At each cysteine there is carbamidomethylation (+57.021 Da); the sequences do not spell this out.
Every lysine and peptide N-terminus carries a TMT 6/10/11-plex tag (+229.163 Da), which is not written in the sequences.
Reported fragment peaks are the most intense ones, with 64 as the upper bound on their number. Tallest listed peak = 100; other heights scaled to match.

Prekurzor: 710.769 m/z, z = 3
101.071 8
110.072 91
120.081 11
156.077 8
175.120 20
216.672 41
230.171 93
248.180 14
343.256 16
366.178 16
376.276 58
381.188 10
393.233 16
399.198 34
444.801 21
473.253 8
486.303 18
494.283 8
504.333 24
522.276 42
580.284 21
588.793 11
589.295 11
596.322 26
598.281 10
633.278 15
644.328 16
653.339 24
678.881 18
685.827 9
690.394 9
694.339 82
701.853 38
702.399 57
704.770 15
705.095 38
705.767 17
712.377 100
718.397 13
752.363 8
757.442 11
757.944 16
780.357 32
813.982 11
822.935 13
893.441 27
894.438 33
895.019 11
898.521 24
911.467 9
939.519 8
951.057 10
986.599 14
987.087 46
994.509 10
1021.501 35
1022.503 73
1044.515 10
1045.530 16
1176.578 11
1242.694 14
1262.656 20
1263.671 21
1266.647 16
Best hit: ITSKPQGTNQIQK [90%]
Mods: only the fixed ones
Monoisotopic mass: 2129.2777 Da
Share of listed intensity explained: 21%
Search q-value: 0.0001
Protein: Splicing factor, arginine/serine-rich 14 (Predicted) (Sugp2, A6KA71)
Stretches of unproven order: T2-K4, P5-Q10
Peak assignments: whole tag 230.171, y1 376.276, prec-NH3^3+ 705.095, y2 504.333, b4^2+ 444.801, b1 343.256, b10^2+ 13C 757.944, prec-H2O^3+ 704.770, y9 1242.694, b10^2+ 757.442, b11^2+ 813.982, Q immonium 101.071
Probably mixed in: YEPVPNDK/2 at m/z 710.40, with b2 522.276, y4 702.399, b4 718.397, y6 898.521, b7 1044.515

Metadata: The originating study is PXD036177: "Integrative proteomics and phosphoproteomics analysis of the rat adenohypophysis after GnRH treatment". Material from Rattus norvegicus was analysed. Experimental condition: material: adenohypophysis; multiplexed conditions: negative control and GnRH (gonadorelin) treated. Digestion enzyme: trypsin. Setup: Q Exactive HF, HCD.